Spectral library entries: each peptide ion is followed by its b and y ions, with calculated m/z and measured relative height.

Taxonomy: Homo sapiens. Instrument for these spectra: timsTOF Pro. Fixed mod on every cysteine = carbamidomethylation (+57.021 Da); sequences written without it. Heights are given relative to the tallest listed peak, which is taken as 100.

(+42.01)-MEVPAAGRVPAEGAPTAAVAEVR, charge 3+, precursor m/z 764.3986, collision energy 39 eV
303.101=72[b2] 457.259=52[y9^2] 474.267=75[y4] 573.336=42[y5] 644.373=44[y6] 715.410=52[y7] 816.457=17[y8] 825.950=55[y17^2] 861.468=51[y18^2] 896.987=100[y19^2]
913.510=18[y9] 945.513=94[y20^2] 953.487=66[b9] 1041.569=69[y11] 1121.577=8[b11]

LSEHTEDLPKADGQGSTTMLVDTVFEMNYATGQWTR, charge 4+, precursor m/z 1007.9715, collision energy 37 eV
462.246=71[y3] 491.741=57[y8^2] 590.305=8[y4] 647.326=58[y5] 748.374=68[y6] 789.873=18[b15^2] 801.872=55[y13^2] 812.342=24[b7] 819.411=9[y7] 934.437=100[b18^2]
959.444=18[y16^2] 982.474=60[y8] 999.957=77[b19^2] 1056.499=48[b20^2] 1081.506=31[y18^2] 1096.517=59[y9] 1106.034=93[b21^2] 1150.574=54[b10] 1163.547=42[b22^2] 1226.070=81[y21^2]
1227.557=29[y10] 1254.580=59[y22^2] 1337.139=31[b25^2] 1467.181=52[b27^2]

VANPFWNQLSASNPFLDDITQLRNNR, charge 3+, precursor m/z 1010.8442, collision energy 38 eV
285.156=32[b3] 529.277=39[b5] 715.356=41[b6] 801.423=54[y13^2] 829.399=16[b7] 901.496=32[y7] 901.961=30[y15^2] 957.458=41[b8] 980.995=46[y17^2] 1037.537=100[y18^2]
1070.542=34[b9] 1101.567=41[y19^2] 1157.574=48[b10] 1158.588=44[y20^2] 1251.628=46[y21^2] 1373.688=62[y23^2] 1430.710=5[y24^2]

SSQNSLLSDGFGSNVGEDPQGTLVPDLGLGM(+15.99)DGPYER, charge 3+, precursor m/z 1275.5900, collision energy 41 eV
470.695=7[y8^2] 564.278=18[y4] 612.290=67[y11^2] 617.289=51[b6] 718.330=100[y13^2] 730.373=34[b7] 767.864=65[y14^2] 817.405=26[b8] 932.432=43[b9] 940.383=18[y8]
1053.467=73[y9] 1073.510=61[y20^2] 1110.488=53[y10] 1136.522=47[b11] 1138.031=60[y21^2] 1166.542=57[y22^2] 1338.599=7[y12] 1435.652=37[y13] 1604.741=56[y31^2]

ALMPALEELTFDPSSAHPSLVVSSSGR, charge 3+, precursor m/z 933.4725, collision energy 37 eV
484.259=95[b5] 493.237=25[y5] 597.343=80[b6] 691.373=83[y7] 726.385=48[b7] 734.381=90[y15^2] 855.428=8[b8] 865.429=72[y17^2] 915.953=72[y18^2] 968.512=25[b9]
972.495=43[y19^2] 988.542=10[y10] 1037.016=55[y20^2] 1101.537=94[y21^2] 1158.079=46[y22^2] 1242.124=100[y24^2] 1283.670=8[y13]

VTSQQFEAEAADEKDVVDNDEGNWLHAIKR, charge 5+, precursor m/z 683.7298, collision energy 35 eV
462.282=80[y7^2] 487.335=45[y4] 544.273=71[b5] 624.394=35[y5] 669.849=67[y11^2] 691.341=85[b6] 726.871=83[y12^2] 737.478=100[y6] 883.453=51[y15^2] 940.966=50[y16^2]
1020.463=63[b9] 1198.085=7[y21^2]

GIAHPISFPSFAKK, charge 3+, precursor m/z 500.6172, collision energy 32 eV
290.676=100[y5^2] 339.203=70[y6^2] 379.209=83[b4] 589.346=10[b6] 677.369=89[b13^2] 920.499=44[b9]

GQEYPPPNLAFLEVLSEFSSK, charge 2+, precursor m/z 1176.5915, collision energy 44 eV
315.130=100[b3] 478.193=85[b4] 575.246=79[b5] 684.320=64[y6] 797.404=74[y7] 1067.516=25[b10] 1138.599=68[y10] 1356.705=61[y12]